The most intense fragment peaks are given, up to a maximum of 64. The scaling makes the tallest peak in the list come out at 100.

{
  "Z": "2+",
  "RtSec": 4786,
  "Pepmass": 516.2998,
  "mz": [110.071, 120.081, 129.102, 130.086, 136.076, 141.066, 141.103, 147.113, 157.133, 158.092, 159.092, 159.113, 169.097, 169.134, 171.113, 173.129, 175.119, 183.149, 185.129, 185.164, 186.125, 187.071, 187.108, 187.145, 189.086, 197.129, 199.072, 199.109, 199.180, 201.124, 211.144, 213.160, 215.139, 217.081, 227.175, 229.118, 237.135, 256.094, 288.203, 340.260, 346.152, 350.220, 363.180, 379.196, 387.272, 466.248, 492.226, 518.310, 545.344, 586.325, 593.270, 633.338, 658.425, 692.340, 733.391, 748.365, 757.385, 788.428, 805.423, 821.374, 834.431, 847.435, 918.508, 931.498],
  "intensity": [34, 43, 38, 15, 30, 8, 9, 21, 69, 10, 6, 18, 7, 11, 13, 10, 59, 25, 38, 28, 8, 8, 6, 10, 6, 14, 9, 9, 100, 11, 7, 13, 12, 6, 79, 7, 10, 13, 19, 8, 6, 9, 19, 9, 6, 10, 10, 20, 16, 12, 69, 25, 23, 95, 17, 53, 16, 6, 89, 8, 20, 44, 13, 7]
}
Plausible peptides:
1. LLIVTEMGR: confident
Modified residues: none
Formula: C45H82N12O13S
Theoretical neutral mass: 1030.5845 Da
Error: +0.5 ppm
Cleavages seen: 7 of 8
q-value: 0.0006
Protein match: Homogentisate 1,2-dioxygenase (hmgA, Q1LF37)
Location: 168-176
Taxon: Cupriavidus metallidurans
Observed mass: 1030.585 Da
Identified fragments: 158.09 (y1-NH3+), 175.12 (y1+), 199.18 (a2+), 227.18 (b2+), 340.26 (b3+), 346.15 (y3-NH3+), 363.18 (y3+), 492.23 (y4+), 593.27 (y5+), 692.34 (y6+), 805.42 (y7+), 918.51 (y8+)
Further peaks fit a co-eluting peptide: ALVDDMLVR (2+), giving 185.13 (b2+), 387.27 (y3+), 518.31 (y4+), 633.34 (y5+), 748.37 (y6+), 847.44 (y7+)

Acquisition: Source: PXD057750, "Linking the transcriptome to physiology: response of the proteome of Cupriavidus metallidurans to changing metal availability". The sample comes from Cupriavidus metallidurans CH34. The digest was prepared with trypsin. Fragment spectra were generated by HCD and measured on Orbitrap Exploris 480.